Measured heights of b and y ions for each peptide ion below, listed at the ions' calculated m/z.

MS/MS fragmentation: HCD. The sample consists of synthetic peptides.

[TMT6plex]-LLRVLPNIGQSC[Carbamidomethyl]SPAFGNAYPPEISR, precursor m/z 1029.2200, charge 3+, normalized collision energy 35
175.119	14	y1
262.151	5	y2
301.169	3	y5++
306.723	2	b3++
343.254	10	b1
349.695	16	y6++
375.235	11	y3
412.800	3	b5++
456.338	5	b2
461.326	3	b6++
504.278	2	y4
518.347	11	b7++
574.889	7	b8++
601.330	21	y5
603.400	12	b9++
612.439	6	b3
667.430	28	b10++
698.383	100	y6
709.857	4	y13++
710.945	18	b11++
790.961	18	b12++
824.592	25	b5
834.477	35	b13++
861.446	26	y7
883.003	2	b14++
918.522	20	b15++
932.484	16	y8
992.056	11	b16++
1020.567	11	b17++
1035.688	10	b7
1046.526	15	y9
1077.588	21	b18++
1103.548	49	y10
1113.107	14	b19++
1148.772	8	b8
1194.638	6	b20++
1205.793	11	b9
1250.616	23	y11
1321.654	11	y12
1333.852	8	b10
1418.706	39	y13
1505.738	8	y14
1667.946	6	b13
1752.801	6	y16

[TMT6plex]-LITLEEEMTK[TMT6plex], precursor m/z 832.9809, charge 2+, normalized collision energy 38
343.254	100	b1
376.276	36	y1
456.338	50	b2
477.323	27	y2
557.386	35	b3
608.364	22	y3
670.470	14	b4
737.406	14	y4
799.513	20	b5
866.449	13	y5
928.555	12	b6
995.492	14	y6
1057.598	15	b7
1108.576	10	y7
1188.638	6	b8
1209.623	19	y8
1289.686	3	b9
1322.708	11	y9

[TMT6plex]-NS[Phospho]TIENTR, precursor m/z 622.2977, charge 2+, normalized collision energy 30
175.119	49	y1
276.167	19	y2
344.213	26	b1
390.210	57	y3
511.211	40	b2
519.252	51	y4
632.336	22	y5
725.343	25	b4
733.384	100	y6
854.386	27	b5
968.429	10	b6
1069.476	10	b7

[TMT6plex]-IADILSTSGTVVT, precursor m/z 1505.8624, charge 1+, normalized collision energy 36
343.254	18	b1
414.291	11	b2
529.318	100	b3
642.402	39	b4
755.486	28	b5
842.518	13	b6
943.566	4	b7
1030.598	3	b8
1087.620	3	b9
1188.667	6	b10
1287.736	2	b11

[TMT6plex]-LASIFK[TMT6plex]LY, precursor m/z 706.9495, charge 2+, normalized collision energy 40
343.254	100	b1
414.291	69	b2
501.323	99	b3
559.871	70	b6++
614.407	62	b4
616.413	21	b7++
652.423	34	y3
761.476	28	b5
799.492	40	y4
912.576	18	y5
999.608	26	y6
1070.645	28	y7

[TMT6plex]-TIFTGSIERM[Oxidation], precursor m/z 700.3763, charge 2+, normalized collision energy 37
166.053	11	y1
322.154	8	y2
331.218	63	b1
444.302	52	b2
564.281	1	y4
591.370	46	b3
617.853	42	b9++
692.418	29	b4
708.334	4	y6
749.440	38	b5
809.382	14	y7
836.472	100	b6
949.556	37	b7
956.451	8	y8
1069.535	6	y9
1078.598	56	b8

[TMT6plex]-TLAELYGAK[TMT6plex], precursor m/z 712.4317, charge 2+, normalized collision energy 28
331.218	48	b1
376.276	45	y1
444.302	47	b2
447.313	23	y2
504.334	87	y3
515.339	54	b3
644.382	81	b4
667.398	83	y4
757.466	100	b5
780.482	66	y5
909.524	47	y6
920.529	66	b6
977.551	22	b7
980.561	57	y7
1048.588	26	b8
1093.646	42	y8

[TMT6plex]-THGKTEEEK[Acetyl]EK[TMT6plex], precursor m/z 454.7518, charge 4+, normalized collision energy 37
327.200	9	b4++
338.216	5	y3++
376.276	100	y1
377.724	8	b5++
442.245	21	b6++
505.318	84	y2
506.767	25	b7++
571.288	32	b8++
653.393	2	b4
656.341	5	b9++
675.424	5	y3
883.484	2	b6

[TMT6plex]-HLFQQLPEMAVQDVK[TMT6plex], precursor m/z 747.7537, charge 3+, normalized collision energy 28
314.194	1	b3++
359.718	5	y4++
367.229	5	b1
376.276	38	y1
378.224	19	b4++
409.253	3	y5++
442.253	100	b5++
475.344	38	y2
480.313	8	b2
498.795	45	b6++
510.291	1	y7++
547.321	3	b7++
590.371	43	y3
611.843	48	b8++
623.339	20	y9++
627.382	11	b3
677.363	22	b9++
679.881	3	y10++
712.882	26	b10++
718.430	60	y4
755.440	14	b4
762.416	3	b11++
817.498	23	y5
883.499	19	b5
883.958	3	b13++
888.535	13	y6
996.583	42	b6
1019.576	4	y7
1148.618	1	y8
1222.678	3	b8
1245.671	17	y9
1353.719	1	b9
1424.756	2	b10

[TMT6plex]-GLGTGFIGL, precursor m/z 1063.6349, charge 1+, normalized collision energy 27
287.192	8	b1
302.207	1	y3
400.276	27	b2
457.297	15	b3
558.345	26	b4
615.366	22	b5
664.366	2	y7
762.435	82	b6
777.451	4	y8
875.519	100	b7
932.540	28	b8

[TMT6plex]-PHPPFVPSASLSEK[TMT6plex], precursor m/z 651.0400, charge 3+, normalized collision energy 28
281.171	7	b3++
296.679	2	y3++
329.697	1	b4++
353.221	3	y4++
376.276	37	y1
396.737	2	y5++
403.232	51	b5++
432.255	1	y6++
452.766	85	b6++
464.282	64	b2
501.292	3	b7++
505.318	30	y2
524.298	86	y8++
544.808	9	b8++
561.335	3	b3
573.832	6	y9++
580.327	15	b9++
592.350	100	y3
623.843	28	b10++
680.385	6	b11++
705.434	23	y4
723.901	5	b12++
744.419	16	y12++
792.466	28	y5
805.456	13	b5
863.504	10	y6
904.524	54	b6
950.536	10	y7
1047.588	32	y8
1088.609	1	b8
1159.646	2	b9

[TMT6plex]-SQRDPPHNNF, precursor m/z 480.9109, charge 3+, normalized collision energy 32
166.086	5	y1
280.129	3	y2
301.185	5	b3++
317.202	1	b1
358.698	100	b4++
407.224	20	b5++
445.261	2	b2
455.751	34	b6++
524.280	50	b7++
531.231	3	y4
581.302	19	b8++
628.284	2	y5
638.323	7	b9++
716.389	14	b4
725.337	12	y6

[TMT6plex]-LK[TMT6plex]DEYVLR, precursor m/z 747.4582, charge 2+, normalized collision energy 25
175.119	44	y1
343.254	7	b1
550.335	27	y4
554.326	3	b5++
576.335	4	y7++
603.860	8	b6++
660.402	11	b7++
679.377	90	y5
700.512	5	b2
794.404	5	y6
815.539	100	b3
944.582	25	b4
1107.645	5	b5
1151.662	8	y7
1206.714	9	b6
1319.797	33	b7